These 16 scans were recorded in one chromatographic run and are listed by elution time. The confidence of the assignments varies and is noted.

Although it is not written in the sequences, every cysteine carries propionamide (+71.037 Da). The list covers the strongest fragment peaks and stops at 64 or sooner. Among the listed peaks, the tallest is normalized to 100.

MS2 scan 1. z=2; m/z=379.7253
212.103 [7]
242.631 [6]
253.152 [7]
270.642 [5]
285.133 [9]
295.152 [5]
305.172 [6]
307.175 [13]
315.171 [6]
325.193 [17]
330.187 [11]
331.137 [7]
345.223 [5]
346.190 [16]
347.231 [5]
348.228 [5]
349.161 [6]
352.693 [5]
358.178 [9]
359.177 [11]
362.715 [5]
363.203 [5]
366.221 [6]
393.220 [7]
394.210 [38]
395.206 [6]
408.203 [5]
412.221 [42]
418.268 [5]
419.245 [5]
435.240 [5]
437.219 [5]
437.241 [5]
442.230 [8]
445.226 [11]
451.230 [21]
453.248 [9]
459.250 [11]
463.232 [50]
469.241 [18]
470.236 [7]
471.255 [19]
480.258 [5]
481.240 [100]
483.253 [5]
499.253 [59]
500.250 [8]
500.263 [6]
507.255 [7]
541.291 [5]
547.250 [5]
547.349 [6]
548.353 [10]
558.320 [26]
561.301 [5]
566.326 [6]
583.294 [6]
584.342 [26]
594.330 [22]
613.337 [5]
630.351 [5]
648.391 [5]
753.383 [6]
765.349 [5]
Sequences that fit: {"QT(-18.01)LSSLK": "50%"}
Neutral mass: 757.436 Da
Assignments: y3 = 347.23, y5 = 547.35, b2 = 212.10, b3 = 325.19, b4 = 412.22, b5 = 499.25, b3-H2O = 307.18, b4-H2O = 394.21, b5-H2O = 481.24, b6-H2O = 594.33, a5 = 471.26

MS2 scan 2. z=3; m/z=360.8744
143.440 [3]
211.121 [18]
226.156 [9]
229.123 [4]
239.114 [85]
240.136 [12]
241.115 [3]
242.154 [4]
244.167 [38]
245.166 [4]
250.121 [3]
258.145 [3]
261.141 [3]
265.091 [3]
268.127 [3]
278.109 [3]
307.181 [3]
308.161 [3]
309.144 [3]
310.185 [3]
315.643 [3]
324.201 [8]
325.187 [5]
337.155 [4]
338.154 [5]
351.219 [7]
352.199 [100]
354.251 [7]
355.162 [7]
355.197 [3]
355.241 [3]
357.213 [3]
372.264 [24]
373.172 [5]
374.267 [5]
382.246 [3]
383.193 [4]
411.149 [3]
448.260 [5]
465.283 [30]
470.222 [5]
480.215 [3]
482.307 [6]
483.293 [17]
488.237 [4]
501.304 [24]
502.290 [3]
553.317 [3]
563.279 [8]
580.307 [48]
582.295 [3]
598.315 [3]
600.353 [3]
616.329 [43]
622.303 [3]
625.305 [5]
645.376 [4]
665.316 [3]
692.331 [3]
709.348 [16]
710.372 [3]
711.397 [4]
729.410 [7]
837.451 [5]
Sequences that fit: not identified
Neutral mass: 1079.601 Da

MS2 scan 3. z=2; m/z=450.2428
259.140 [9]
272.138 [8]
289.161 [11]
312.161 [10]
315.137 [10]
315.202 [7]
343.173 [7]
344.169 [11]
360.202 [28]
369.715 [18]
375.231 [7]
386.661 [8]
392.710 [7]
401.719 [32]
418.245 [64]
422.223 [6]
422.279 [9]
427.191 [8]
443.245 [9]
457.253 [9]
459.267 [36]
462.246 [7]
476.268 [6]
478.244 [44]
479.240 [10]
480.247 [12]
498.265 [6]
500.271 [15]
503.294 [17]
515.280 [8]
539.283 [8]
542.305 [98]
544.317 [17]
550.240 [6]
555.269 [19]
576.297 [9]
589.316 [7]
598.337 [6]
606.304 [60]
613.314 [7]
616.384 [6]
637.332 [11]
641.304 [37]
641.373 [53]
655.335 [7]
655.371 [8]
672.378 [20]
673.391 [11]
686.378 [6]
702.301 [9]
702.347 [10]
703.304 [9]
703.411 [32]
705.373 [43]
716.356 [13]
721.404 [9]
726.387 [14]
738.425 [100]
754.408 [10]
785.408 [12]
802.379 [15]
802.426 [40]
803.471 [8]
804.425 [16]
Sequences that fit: {"PPVM(+15.99)VAGGR": "99%"}
PTMs: oxidation on M4 | Chemical formula: C38H66N12O11S | Explained intensity: 52% | Source protein: Flotillin-1 (FLOT1, O75955) | Neutral mass: 898.471 Da | Termini: one end was not made by the enzyme | Order not fixed by the main ion series: G7-R9
Assignments: y3 = 289.16, y4 = 360.20, y5 = 459.27, y6 = 606.30, y7 = 705.37, y8 = 802.43, y8 2+ = 401.72, y3-NH3 = 272.14, y4-NH3 = 343.17, y6-CH4SO = 542.31, y7-CH4SO = 641.37, y8-CH4SO = 738.43, y8-NH3 = 785.41, y8-CH4SO 2+ = 369.72, parent-CH4SO 2+ = 418.25

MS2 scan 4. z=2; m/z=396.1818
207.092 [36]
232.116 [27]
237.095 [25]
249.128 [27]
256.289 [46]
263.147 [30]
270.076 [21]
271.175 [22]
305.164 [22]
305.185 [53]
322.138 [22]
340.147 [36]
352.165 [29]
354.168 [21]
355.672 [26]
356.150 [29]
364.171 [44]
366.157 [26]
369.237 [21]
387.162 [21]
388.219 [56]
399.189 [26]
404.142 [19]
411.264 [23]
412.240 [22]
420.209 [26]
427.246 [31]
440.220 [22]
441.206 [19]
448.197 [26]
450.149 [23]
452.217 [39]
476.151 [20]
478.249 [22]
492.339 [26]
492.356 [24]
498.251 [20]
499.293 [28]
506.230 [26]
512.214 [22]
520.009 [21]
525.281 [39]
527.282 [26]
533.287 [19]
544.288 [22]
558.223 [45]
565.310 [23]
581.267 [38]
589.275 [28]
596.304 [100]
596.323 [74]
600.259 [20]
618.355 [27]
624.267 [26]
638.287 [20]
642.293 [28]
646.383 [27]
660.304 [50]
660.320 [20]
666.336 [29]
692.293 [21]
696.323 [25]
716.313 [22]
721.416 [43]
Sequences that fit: {"MAHM(+15.99)ASK": "75%"}
Neutral mass: 790.349 Da
Assignments: y3 = 305.19, y4 = 452.22, y5 = 589.28, y6 = 660.32, b3 = 340.15, b5 = 558.22, y5-CH4SO = 525.28, y6-CH4SO = 596.32, b3-H2O = 322.14

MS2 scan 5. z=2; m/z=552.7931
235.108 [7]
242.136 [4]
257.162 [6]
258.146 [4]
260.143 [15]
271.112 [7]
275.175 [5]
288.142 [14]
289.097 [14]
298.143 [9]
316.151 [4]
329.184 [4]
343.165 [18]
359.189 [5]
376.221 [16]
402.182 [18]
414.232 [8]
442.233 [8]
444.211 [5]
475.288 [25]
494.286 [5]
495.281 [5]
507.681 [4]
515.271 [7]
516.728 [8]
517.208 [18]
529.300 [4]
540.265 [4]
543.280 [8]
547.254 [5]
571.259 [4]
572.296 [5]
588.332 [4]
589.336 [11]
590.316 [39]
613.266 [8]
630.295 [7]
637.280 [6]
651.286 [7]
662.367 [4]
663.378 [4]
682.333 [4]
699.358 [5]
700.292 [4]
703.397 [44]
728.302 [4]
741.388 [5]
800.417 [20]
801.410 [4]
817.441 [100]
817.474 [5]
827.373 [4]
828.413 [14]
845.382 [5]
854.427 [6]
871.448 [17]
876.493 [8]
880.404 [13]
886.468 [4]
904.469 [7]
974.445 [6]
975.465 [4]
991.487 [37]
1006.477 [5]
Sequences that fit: {"LCNIDVTQK": "99%"}
PTMs: only the fixed ones | Chemical formula: C46H81N13O16S | Explained intensity: 67% | Source protein: V-type proton ATPase 116 kDa subunit a 1 (ATP6V0A1, Q93050) | Neutral mass: 1103.572 Da | Termini: one end was not made by the enzyme | Order not fixed by the main ion series: Q8-K9
Assignments: y2 = 275.18, y3 = 376.22, y4 = 475.29, y5 = 590.32, y6 = 703.40, y7 = 817.44, y8 = 991.49, b2 = 288.14, b3 = 402.18, b4 = 515.27, b5 = 630.30, y2-H2O = 257.16, y2-NH3 = 258.15, y3-NH3 = 359.19, y5-H2O = 572.30, y7-NH3 = 800.42, y8-NH3 = 974.45, b5-NH3 = 613.27, a2 = 260.14, int(CN) = 289.10, int(DVT-H2O) = 298.14, int(DVT) = 316.15, int(VTQ) = 329.18, int(NID) = 343.17, int(NIDV) = 442.23, int(DVTQ) = 444.21, int(CNID) = 517.21

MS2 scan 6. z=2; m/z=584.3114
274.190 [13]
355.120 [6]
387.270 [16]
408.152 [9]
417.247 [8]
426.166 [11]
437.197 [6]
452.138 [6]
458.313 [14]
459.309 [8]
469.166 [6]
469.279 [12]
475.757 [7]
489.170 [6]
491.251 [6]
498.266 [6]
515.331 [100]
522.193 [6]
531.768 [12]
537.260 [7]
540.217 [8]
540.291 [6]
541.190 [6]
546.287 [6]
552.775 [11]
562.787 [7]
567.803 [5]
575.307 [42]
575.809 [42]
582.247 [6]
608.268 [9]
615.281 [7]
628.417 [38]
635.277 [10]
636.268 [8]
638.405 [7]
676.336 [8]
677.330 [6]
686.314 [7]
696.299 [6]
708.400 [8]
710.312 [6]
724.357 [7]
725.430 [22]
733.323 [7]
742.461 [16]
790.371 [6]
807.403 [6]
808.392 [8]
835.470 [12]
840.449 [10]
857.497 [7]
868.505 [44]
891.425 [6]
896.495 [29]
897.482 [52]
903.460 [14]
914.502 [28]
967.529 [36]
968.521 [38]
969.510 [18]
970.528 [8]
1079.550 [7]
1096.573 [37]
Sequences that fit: not identified
Neutral mass: 1166.608 Da

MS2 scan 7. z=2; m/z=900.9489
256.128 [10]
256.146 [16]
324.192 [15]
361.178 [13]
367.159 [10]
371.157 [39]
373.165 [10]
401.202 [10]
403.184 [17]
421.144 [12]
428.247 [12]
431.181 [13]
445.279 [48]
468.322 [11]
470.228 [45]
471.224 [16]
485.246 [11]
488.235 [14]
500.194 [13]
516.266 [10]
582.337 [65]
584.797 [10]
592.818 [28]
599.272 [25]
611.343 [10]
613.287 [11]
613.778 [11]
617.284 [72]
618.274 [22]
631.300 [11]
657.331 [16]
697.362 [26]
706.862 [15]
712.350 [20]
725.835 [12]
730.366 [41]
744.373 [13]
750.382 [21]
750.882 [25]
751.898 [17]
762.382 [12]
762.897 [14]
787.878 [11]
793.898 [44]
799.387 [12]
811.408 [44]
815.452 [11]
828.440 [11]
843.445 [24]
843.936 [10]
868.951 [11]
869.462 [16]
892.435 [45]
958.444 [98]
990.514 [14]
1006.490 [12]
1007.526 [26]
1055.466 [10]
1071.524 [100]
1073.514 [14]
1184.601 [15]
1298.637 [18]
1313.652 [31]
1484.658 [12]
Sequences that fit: {"DVSSVELLM(+15.99)NN(+0.98)HQGIK": "95%"}
PTMs: oxidation on M9 and deamidation on N11 | Chemical formula: C75H125N21O28S | Explained intensity: 69% | Source protein: Spectrin beta chain, non-erythrocytic 1 (SPTBN1, Q01082) | Neutral mass: 1799.883 Da | Order not fixed by the main ion series: D1-V2, G14-K16
Assignments: y4 = 445.28, y5 = 582.34, y6 = 697.36, y7 = 811.41, y8 = 958.44, y9 = 1071.52, y10 = 1184.60, y10 2+ = 592.82, y11 = 1313.65, y11 2+ = 657.33, y12 2+ = 706.86, y13 2+ = 750.38, y14 2+ = 793.90, b5 = 488.24, b6 = 617.28, b7 = 730.37, b8 = 843.45, b13 = 1484.66, y4-NH3 = 428.25, y9-CH4SO = 1007.53, b4-H2O = 371.16, b5-H2O = 470.23, b6-H2O = 599.27, b7-H2O = 712.35, a8 = 815.45, parent-CH4SO 2+ = 868.95, parent-NH3 2+ = 892.44, int(SSVE) = 403.18, y13 2+ 13C = 750.88

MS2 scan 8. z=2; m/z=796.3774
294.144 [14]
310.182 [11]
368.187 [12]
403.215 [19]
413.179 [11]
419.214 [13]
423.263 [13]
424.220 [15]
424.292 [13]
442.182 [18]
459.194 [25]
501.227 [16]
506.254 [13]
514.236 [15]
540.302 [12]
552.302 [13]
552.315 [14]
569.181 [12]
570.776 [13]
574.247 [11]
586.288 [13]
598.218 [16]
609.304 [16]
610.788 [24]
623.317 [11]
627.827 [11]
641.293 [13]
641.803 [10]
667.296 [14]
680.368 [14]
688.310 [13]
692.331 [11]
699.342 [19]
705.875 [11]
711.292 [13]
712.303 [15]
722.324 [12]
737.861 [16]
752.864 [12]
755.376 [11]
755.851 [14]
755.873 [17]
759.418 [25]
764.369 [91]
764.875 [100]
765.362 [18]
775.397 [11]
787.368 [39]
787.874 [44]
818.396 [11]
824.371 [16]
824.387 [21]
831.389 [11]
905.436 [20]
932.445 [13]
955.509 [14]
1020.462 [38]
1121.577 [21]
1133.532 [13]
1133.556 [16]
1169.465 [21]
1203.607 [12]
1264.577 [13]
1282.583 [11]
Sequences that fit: {"(+27.99)-EGLMLDSHEELYK": "75%"}
Neutral mass: 1590.740 Da
Assignments: y2 = 310.18, y3 = 423.26, y4 = 552.30, y6 = 818.40, y7 = 905.44, y8 = 1020.46, y9 = 1133.56, y10 = 1264.58, b4 = 459.19, b10 = 1169.47, b11 = 1282.58, parent-H2O 2+ = 787.37, parent-H2O 2+ 13C = 787.87

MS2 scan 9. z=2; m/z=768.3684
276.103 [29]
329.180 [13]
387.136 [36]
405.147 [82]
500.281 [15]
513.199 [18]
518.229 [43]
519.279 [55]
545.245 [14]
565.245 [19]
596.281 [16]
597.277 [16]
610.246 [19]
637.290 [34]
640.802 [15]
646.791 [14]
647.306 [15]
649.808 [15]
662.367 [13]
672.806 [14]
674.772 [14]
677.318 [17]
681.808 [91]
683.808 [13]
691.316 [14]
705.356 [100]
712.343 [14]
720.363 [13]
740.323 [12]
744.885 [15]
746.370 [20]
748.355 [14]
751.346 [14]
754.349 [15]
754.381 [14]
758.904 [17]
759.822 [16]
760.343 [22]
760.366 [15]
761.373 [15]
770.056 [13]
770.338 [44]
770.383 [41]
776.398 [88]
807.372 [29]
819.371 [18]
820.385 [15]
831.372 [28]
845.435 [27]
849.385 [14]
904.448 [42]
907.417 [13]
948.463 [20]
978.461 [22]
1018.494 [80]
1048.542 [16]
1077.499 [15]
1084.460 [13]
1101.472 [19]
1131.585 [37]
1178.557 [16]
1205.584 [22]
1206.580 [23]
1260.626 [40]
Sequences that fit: {"CTELNQAWS(+27.99)SLGK": "45%", "CTELNQAWSS(+27.99)LGK": "45%"}
The peaks do not settle the modification site.
Source protein: Spectrin alpha chain, non-erythrocytic 1 (SPTAN1, Q13813) | Neutral mass: 1534.722 Da
Assignments, taking the likeliest candidate: y5 = 519.28, y6 = 705.36, y7 = 776.40, y8 = 904.45, y9 = 1018.49, y10 = 1131.59, y11 = 1260.63, b2 = 276.10, b3 = 405.15, b4 = 518.23, b6 = 760.34, b7 = 831.37, b3-H2O = 387.14

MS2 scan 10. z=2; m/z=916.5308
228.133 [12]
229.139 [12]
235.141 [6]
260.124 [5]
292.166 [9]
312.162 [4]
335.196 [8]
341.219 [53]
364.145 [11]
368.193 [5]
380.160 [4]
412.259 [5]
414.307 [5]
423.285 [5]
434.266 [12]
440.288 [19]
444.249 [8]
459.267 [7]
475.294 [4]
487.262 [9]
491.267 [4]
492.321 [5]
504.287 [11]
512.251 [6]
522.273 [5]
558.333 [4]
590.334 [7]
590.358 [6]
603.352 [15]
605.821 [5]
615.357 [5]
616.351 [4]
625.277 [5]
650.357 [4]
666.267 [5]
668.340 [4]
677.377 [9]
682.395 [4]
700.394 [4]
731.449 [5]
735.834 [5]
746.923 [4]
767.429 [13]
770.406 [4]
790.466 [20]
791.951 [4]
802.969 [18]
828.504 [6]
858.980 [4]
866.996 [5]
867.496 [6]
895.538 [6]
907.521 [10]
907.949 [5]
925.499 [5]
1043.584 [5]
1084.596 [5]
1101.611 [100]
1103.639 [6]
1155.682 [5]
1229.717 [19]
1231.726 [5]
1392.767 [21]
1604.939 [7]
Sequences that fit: {"VQIVYKPVDLSK(+27.99)VTSK": "50%", "VQIVYKPVDLS(+27.99)KVTSK": "35%"}
The peaks do not settle the modification site.
Source protein: Microtubule-associated protein tau (MAPT, P10636) | Neutral mass: 1831.047 Da
Assignments, taking the likeliest candidate: y3 = 335.20, y4 = 434.27, y5 = 590.36, y6 = 677.38, y7 = 790.47, y10 = 1101.61, y11 = 1229.72, y11 2+ = 615.36, y12 = 1392.77, y14 = 1604.94, y14 2+ = 802.97, y15 2+ = 867.00, b2 = 228.13, b3 = 341.22, b4 = 440.29, b5 = 603.35, b6 = 731.45, b7 = 828.50, b10 = 1155.68, y8-H2O 2+ = 444.25, y10-NH3 = 1084.60, parent-H2O 2+ = 907.52, int(YK) = 292.17, int(QIVY) = 504.29, y15 2+ 13C = 867.50

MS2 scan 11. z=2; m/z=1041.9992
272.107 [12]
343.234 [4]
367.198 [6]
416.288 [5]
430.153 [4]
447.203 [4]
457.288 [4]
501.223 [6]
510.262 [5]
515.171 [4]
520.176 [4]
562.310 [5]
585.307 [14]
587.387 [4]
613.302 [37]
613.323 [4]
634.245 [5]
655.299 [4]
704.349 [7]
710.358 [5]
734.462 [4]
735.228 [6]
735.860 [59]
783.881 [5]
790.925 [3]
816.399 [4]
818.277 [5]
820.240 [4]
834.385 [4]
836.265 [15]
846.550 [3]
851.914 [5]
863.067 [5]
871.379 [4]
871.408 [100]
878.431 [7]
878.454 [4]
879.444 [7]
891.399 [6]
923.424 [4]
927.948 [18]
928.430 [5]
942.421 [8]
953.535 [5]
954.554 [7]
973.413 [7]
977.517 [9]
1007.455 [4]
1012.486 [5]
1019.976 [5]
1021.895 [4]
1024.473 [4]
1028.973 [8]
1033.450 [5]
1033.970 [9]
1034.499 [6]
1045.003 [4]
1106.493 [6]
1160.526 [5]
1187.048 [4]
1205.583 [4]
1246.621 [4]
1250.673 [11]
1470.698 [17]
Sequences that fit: {"VEIPCPPAVSEADLATDER": "50%"}
Neutral mass: 2081.984 Da
Assignments: y6 = 704.35, y10 = 1106.49, y11 = 1205.58, y14 = 1470.70, y14 2+ = 735.86, y16 2+ = 871.41, y17 2+ = 927.95, b5 = 613.30, b6 = 710.36, b8 = 878.45, b9 = 977.52, y9-H2O 2+ = 501.22, b12-H2O = 1246.62, a5 = 585.31, int(PC) = 272.11

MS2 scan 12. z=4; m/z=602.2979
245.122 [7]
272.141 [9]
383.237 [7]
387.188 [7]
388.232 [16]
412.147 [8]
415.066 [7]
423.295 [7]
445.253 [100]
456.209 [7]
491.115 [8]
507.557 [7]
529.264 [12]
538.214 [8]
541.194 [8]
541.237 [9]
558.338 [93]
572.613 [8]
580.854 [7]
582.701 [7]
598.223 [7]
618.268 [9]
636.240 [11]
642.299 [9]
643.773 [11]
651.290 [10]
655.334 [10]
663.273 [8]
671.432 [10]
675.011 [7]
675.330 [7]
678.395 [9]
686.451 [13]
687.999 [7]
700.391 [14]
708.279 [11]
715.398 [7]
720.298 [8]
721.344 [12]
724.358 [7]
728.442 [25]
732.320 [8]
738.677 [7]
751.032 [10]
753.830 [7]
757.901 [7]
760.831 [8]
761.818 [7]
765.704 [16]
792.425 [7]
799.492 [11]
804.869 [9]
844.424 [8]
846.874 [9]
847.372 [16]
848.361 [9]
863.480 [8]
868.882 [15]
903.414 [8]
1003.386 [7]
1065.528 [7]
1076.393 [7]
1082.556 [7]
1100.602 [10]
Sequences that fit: {"ISGETIFVTAPHEATAGIIGVNR plus an iron(III) ion in place of three protons (+52.911 Da), site not determined": "40%"}
Neutral mass: 2405.162 Da
Assignments: y3 = 388.23, y4 = 445.25, y5 = 558.34, y7 = 728.44, b4 = 387.19, b14 2+ = 753.83, y2-NH3 = 272.14

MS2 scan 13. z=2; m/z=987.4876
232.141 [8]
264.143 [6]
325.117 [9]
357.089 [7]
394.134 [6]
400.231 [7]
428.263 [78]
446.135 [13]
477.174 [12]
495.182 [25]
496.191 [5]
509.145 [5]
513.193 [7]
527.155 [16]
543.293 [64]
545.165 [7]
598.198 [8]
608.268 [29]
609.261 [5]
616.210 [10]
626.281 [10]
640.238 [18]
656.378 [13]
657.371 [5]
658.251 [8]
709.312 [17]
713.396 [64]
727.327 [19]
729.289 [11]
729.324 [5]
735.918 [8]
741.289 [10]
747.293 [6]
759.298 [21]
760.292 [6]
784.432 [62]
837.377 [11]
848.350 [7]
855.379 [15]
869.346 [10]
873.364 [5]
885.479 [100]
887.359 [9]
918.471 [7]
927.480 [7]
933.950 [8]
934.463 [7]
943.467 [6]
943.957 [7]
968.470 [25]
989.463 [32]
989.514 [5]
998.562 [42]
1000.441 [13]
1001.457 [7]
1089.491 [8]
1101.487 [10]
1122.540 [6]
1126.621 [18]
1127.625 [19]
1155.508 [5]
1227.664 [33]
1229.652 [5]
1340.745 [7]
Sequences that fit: {"(+27.99)-ACGDSTLTQITAGLDPVGR": "85%"}
PTMs: formylation on the N-terminus | Chemical formula: C81H136N24O31S | Explained intensity: 54% | Source protein: Guanine nucleotide-binding protein G(I)/G(S)/G(T) subunit beta-2 (GNB2, P62879) | Neutral mass: 1972.961 Da | Order not fixed by the main ion series: A1-D4, S5-T6, P16-V17, G18-R19
Assignments: y2 = 232.14, y4 = 428.26, y5 = 543.29, y6 = 656.38, y7 = 713.40, y8 = 784.43, y9 = 885.48, y10 = 998.56, y11 = 1126.62, y12 = 1227.66, y13 = 1340.75, b4 = 446.14, b7 = 747.29, b8 = 848.35, b10 = 1089.49, b6-H2O = 616.21, b7-H2O = 729.29, y11 13C = 1127.63

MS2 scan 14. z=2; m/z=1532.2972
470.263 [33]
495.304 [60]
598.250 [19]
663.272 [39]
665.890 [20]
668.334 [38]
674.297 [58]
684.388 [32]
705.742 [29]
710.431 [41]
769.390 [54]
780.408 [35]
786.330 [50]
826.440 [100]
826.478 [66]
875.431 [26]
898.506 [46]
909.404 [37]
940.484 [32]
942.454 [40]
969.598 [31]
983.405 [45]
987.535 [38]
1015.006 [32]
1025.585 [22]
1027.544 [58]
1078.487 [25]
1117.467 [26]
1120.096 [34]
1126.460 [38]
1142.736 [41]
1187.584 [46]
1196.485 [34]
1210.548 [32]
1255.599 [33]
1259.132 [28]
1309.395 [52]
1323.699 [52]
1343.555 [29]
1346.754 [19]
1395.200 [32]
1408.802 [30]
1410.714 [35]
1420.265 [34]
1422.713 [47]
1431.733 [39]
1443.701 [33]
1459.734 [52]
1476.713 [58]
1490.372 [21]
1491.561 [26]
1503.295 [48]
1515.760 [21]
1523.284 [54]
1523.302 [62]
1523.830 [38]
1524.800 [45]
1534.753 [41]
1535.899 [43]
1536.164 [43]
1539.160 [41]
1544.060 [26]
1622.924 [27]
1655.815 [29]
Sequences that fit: not identified
Neutral mass: 3062.580 Da

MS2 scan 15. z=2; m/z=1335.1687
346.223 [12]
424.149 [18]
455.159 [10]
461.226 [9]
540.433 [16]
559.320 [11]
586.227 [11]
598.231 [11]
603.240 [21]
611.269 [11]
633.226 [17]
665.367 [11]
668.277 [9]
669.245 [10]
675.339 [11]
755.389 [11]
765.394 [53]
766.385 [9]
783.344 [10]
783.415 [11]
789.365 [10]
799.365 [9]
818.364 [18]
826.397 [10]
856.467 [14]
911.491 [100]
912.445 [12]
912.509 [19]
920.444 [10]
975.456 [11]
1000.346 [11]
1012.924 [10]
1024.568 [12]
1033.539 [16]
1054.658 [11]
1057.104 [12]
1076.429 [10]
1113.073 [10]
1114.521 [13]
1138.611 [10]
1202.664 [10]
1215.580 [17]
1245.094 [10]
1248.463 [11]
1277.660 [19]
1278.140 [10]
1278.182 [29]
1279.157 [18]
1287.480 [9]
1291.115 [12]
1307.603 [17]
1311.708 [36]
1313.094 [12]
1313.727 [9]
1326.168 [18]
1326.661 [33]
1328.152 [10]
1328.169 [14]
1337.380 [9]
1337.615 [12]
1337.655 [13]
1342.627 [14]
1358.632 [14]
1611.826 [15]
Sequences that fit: {"DGNASGTTLLEALDCILPPTRPTDK": "60%"}
Neutral mass: 2668.323 Da
Assignments: y8 = 911.49, y9 = 1024.57, y11 = 1311.71, y24 2+ = 1277.66, b7 = 603.24, b14 = 1358.63, b9-H2O = 799.37, b10-H2O = 912.45, parent-H2O 2+ = 1326.17, parent-NH3 2+ = 1326.66

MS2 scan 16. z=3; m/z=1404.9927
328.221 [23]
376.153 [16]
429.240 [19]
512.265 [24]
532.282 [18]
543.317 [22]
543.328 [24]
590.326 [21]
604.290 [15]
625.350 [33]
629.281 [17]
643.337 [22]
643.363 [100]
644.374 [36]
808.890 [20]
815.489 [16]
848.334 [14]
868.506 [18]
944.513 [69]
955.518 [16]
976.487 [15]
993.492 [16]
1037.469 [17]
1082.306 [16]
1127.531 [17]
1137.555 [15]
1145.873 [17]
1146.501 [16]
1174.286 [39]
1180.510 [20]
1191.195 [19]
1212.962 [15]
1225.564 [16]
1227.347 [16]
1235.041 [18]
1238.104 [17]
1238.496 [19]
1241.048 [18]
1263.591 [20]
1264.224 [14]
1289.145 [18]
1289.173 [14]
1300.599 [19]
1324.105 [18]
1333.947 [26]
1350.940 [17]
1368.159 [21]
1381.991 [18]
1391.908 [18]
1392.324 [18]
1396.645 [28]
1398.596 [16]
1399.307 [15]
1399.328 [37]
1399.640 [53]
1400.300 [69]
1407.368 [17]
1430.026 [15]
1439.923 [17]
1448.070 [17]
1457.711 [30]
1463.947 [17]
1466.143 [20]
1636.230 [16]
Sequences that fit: no peptide assigned
Neutral mass: 4211.956 Da

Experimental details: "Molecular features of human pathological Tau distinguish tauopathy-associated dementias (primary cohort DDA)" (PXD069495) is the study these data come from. Organism: Homo sapiens. Conditions of this sample: material: cerebral cortex; clinical group: chronic traumatic encephalopathy; extract: sarkosyl-insoluble fraction. The protein sample was treated with trypsin for digestion. Run on timsTOF Pro.